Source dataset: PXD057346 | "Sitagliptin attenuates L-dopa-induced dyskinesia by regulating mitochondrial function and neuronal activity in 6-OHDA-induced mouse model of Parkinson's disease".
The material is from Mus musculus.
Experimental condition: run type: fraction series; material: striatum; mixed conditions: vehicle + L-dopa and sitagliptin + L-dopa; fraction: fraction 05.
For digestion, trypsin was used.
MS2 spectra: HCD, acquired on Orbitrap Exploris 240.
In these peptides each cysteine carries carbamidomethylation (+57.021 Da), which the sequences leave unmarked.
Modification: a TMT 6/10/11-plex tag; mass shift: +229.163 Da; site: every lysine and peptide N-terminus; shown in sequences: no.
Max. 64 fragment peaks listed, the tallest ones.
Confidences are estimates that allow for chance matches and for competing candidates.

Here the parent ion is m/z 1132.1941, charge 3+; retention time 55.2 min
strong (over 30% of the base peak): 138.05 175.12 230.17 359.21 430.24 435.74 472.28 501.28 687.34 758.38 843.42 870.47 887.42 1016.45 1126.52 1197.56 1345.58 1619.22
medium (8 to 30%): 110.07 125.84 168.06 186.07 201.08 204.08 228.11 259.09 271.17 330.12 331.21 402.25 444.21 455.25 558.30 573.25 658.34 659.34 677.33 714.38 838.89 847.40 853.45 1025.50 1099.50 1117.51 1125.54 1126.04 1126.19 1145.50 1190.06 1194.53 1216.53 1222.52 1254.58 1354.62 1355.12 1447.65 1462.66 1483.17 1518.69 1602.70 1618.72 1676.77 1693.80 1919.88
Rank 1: EAAGEAEEEAELGSVPGGERPAGEGQGEPSLR [very strong, 99%]
Molecular formula: C137[13C]4H225N40[15N]O56
Calculated monoisotopic mass: 3393.6123 Da
Explained intensity: 73%
Taxon: Mus musculus
Neutral mass: 3393.560 Da
Order taken from the database: L12-S14, P16-E19, P21-E24, G25-Q26, G27-E28, P29-L31
Fragment assignments: 175.12 y(1), 201.08 int(EA), 230.17 cleaved tag, 259.09 int(EE), 271.17 y(2)-NH3, 330.12 int(EAE), 331.21 a(1), 359.21 b(1), 402.25 a(2), 430.24 b(2), 455.25 y(4)-NH3, 472.28 y(4), 501.28 b(3), 558.30 b(4), 658.34 y(6), 659.34 a(5), 677.33 y(13)++, 687.34 b(5), 758.38 b(6), 838.89 y(17)-NH3++, 843.42 y(8), 847.40 y(17)++, 887.42 b(7), 1016.45 b(8), 1025.50 y(21)++, 1099.50 b(20)++, 1117.51 a(9), 1125.54 y(23)++, 1126.04 y(23)++ M+1, 1126.19 precursor-H2O+++, 1126.52 precursor-NH3+++, 1145.50 b(9), 1190.06 y(24)++, 1197.56 y(12), 1216.53 b(10), 1254.58 y(25)++, 1345.58 b(11), 1354.62 y(27)++, 1355.12 y(27)++ M+1, 1447.65 y(29)++, 1483.17 y(30)++, 1518.69 y(31)++, 1602.70 b(14), 1676.77 y(17)-NH3, 1693.80 y(17), 1919.88 y(20)-NH3